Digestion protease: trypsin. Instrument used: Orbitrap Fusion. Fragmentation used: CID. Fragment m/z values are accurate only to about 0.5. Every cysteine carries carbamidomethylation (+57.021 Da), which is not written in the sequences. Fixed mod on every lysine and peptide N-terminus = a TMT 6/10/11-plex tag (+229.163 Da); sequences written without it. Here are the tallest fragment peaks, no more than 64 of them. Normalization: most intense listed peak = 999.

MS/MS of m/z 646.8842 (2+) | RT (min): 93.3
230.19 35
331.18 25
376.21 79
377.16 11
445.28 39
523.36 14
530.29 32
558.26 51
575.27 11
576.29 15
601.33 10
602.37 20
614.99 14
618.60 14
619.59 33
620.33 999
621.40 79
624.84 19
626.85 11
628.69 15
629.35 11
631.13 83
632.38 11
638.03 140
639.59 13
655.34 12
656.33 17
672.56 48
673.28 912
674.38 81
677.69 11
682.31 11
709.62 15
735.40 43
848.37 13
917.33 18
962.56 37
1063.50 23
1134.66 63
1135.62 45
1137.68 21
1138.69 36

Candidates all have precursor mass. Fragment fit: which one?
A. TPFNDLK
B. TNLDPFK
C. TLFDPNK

Answer: B
Matches among the b and y ions: 5 for A, 11 for B and 4 for C.

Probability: 99%
Fragment assignments: 620.33 -> y3, 673.28 -> b4, 638.03 -> p-H2O²⁺, 674.38 -> b4 M+1, 376.21 -> y1, 621.40 -> y3 M+1, 558.26 -> b3, 735.40 -> y4, 445.28 -> b2, 962.56 -> y6, 530.29 -> a3, 331.18 -> b1, 602.37 -> y3-H2O, 655.34 -> b4-H2O, 377.16 -> y1 M+1